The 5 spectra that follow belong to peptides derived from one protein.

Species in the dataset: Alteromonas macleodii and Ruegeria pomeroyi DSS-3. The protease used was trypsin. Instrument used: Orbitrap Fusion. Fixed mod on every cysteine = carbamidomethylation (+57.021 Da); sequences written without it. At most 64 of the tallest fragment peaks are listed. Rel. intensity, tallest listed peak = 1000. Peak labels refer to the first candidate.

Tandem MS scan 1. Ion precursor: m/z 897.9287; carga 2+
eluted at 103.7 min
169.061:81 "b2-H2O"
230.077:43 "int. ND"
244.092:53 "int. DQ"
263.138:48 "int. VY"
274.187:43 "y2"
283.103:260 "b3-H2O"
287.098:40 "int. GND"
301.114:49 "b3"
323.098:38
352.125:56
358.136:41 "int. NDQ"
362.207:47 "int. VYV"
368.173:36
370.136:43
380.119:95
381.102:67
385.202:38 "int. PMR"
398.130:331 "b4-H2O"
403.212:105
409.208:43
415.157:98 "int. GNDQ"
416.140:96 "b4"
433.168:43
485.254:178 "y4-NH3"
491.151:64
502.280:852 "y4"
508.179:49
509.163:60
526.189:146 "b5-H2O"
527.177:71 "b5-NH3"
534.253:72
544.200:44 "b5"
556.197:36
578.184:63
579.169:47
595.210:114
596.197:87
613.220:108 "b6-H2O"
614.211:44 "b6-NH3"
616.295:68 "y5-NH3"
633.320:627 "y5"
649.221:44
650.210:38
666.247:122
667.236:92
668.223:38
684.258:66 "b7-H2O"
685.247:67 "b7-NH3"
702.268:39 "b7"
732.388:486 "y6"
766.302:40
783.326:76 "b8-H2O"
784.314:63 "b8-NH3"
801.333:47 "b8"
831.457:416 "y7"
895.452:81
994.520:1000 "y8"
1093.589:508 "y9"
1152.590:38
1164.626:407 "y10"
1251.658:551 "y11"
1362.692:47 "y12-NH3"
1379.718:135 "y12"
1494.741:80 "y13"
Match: EGNDQSAVYVVMPMRV (confidence 99%)

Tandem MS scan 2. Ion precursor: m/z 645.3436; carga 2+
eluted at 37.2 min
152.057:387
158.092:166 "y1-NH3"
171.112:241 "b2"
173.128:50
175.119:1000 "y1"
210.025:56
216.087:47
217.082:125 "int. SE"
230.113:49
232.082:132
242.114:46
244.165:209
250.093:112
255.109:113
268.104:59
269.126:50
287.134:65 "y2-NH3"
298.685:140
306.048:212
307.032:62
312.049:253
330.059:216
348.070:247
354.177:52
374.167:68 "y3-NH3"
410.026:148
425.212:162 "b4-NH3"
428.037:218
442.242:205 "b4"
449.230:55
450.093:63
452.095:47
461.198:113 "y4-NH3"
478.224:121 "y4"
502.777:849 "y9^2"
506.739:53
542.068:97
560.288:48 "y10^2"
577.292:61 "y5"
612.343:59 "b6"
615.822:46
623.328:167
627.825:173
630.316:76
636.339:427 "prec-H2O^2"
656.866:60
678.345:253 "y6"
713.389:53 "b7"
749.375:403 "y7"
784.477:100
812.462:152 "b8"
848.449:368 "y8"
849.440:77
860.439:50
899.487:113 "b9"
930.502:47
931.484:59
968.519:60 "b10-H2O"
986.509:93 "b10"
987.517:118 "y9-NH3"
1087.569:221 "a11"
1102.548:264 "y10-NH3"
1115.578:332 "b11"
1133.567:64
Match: AVDRVATVSSER (confidence 99%)

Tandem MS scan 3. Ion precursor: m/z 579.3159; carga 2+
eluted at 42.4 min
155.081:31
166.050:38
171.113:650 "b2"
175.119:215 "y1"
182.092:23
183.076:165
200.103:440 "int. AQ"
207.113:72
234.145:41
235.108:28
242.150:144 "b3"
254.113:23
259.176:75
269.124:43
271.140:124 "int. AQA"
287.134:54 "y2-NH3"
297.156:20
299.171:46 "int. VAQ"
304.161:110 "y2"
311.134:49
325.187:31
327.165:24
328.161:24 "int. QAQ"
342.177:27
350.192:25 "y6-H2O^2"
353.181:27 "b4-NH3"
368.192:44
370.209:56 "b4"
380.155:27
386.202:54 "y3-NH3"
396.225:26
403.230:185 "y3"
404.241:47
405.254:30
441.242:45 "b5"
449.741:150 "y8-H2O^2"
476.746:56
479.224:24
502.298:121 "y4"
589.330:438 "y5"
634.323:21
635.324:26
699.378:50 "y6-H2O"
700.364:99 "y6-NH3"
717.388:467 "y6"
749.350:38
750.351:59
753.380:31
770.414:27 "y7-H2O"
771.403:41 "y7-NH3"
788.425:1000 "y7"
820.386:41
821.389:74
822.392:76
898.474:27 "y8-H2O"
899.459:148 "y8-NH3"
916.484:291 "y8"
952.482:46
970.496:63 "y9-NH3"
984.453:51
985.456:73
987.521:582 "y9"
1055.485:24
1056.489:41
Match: AVAQAQSVVER (confidence 99%)

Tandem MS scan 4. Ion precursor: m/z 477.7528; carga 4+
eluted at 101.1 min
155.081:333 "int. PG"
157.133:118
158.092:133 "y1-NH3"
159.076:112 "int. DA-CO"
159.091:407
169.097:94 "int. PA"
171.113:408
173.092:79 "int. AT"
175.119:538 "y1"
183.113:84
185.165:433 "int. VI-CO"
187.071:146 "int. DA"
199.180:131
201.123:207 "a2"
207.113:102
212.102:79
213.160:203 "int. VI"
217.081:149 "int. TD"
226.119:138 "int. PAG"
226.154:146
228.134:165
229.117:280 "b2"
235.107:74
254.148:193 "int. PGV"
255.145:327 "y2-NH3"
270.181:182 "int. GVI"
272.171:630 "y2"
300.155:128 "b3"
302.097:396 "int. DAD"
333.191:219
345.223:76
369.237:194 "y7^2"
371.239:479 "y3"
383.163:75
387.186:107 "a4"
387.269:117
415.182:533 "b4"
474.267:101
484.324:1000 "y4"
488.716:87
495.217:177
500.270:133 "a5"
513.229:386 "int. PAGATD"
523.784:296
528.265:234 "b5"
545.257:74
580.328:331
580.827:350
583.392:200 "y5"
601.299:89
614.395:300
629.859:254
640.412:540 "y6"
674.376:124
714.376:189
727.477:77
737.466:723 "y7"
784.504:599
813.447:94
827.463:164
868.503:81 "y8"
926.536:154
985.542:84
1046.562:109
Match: IDADLPAGATDMPGVIVPR (confidence 99%)

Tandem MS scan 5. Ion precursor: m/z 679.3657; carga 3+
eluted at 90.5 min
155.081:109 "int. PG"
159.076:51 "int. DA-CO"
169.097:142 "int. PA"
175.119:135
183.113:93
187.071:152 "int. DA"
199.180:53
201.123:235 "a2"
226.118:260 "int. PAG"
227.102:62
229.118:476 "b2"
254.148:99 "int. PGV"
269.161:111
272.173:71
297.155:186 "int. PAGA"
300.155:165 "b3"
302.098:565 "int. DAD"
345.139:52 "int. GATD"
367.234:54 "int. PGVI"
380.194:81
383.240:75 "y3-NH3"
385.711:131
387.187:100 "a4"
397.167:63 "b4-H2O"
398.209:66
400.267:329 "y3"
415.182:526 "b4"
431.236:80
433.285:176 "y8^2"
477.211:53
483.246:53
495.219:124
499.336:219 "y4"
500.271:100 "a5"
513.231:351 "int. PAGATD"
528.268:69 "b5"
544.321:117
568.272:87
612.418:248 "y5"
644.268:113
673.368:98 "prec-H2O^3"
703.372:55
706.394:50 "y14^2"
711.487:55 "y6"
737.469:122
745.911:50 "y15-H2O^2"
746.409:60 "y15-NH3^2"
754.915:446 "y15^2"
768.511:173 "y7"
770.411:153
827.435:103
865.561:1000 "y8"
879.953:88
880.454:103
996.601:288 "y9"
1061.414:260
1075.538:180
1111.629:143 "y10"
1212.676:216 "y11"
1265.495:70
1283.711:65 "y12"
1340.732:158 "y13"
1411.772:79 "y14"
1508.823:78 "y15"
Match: IDADLPAGATDMPGVIVPRK (confidence 99%)

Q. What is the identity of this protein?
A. Beta sliding clamp (dnaN, Q5LWV3, Ruegeria pomeroyi).

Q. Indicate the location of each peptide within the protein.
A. AVAQAQSVVER (13-23), IDADLPAGATDMPGVIVPR (185-203), IDADLPAGATDMPGVIVPRK (185-204), AVDRVATVSSER (272-283), EGNDQSAVYVVMPMRV (357-372).

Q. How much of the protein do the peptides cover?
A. 59 of the 372 residues, or 16%.